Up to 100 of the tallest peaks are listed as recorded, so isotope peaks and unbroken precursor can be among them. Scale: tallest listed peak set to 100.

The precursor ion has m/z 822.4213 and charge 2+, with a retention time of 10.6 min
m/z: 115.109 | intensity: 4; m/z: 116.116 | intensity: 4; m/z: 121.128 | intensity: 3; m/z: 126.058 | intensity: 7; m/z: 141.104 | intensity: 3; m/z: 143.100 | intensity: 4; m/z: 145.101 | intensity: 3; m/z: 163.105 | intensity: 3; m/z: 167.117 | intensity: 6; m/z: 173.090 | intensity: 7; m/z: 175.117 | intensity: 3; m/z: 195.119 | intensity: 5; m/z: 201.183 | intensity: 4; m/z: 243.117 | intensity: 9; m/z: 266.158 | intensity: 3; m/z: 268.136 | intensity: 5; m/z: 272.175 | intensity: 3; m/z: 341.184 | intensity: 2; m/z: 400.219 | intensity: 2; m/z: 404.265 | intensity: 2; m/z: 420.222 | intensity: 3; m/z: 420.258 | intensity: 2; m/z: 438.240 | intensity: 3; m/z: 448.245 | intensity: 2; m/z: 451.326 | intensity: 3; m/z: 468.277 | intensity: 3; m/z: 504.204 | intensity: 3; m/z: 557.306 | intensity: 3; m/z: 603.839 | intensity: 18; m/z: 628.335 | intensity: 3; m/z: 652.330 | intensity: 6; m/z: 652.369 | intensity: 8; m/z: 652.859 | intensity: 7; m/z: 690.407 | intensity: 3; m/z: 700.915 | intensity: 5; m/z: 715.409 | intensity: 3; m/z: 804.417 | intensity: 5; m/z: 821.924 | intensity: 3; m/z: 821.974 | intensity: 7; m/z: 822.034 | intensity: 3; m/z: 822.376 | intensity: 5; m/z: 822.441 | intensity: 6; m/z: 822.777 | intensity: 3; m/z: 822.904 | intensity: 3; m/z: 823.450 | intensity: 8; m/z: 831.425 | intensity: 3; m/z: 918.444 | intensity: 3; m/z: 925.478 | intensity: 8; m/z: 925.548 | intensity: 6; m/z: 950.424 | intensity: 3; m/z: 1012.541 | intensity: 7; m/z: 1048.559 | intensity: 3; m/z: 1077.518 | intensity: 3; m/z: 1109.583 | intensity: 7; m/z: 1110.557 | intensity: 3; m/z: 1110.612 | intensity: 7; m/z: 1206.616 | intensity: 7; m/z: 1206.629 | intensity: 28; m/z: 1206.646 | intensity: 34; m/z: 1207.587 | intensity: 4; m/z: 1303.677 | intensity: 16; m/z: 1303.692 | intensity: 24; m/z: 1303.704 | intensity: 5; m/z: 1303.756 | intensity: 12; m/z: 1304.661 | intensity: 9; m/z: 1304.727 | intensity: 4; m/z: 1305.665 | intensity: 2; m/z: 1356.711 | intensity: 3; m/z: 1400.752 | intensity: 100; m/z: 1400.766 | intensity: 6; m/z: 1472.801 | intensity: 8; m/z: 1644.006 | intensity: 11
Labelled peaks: 175.117 -> y1, 272.175 -> y2, 557.306 -> y5, 628.335 -> y6, 1012.541 -> y10, 1109.583 -> y11, 1206.646 -> y12, 603.839 -> y12^2, 1303.704 -> y13, 1400.752 -> y14, 173.090 -> b2, 341.184 -> b4, 438.240 -> b5, 420.222 -> b5-H2O, 822.441 -> parent^2, 115.109 -> reporter ion, 116.116 -> reporter ion
Match: TAAPPPPSPLSAPSTPR
ID confidence: 99%
Mods: none; Elemental formula: C73H118N20O23; Calculated monoisotopic mass: 1642.8679 Da; Precursor mass error: -24.2 ppm; Explained intensity: 40%; Bond coverage: 10 of 16; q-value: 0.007; From protein: HMG-Y-related protein A (Ahy_A07g032173, A0A445C661); Species: Arachis hypogaea

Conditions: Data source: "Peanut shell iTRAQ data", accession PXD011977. Taxon: Arachis hypogaea. Experimental condition: run type: fraction series; material: shell; extract: high-pH reversed-phase peptide fraction; itraq channels: mixed treatment conditions. Proteins were digested with trypsin. MS/MS acquired on TripleTOF 5600.